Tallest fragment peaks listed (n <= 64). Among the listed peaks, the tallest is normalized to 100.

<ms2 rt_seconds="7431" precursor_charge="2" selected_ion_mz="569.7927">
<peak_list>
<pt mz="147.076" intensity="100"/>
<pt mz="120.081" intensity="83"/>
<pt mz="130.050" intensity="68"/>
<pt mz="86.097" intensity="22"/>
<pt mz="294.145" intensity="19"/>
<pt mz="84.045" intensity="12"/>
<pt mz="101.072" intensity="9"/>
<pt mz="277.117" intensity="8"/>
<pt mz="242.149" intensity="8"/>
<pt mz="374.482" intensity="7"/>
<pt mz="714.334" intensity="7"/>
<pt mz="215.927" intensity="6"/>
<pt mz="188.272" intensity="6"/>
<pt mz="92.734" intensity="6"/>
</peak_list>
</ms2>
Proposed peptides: {"QLEFVDLFQ": "90%"}
Mods: none | Error: +0.2 ppm | Backbone bonds with an ion: 3 of 8 | Measured neutral mass: 1137.571 Da | Stretches of unproven order: Q1-L2, E3-L7
What each peak is: 84.045 = immonium E-H2O, 86.097 = immonium L/I, 101.072 = a1+, 120.081 = immonium F, 130.050 = y1-NH3+, 147.076 = y1+, 242.149 = b2+, 277.117 = y2-NH3+, 294.145 = y2+, 714.334 = b6-H2O+

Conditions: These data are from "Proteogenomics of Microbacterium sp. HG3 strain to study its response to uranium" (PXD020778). Biological source: Microbacterium sp. Recorded for this sample: strain: HG3. Protease: trypsin. The spectra were recorded on Q Exactive HF.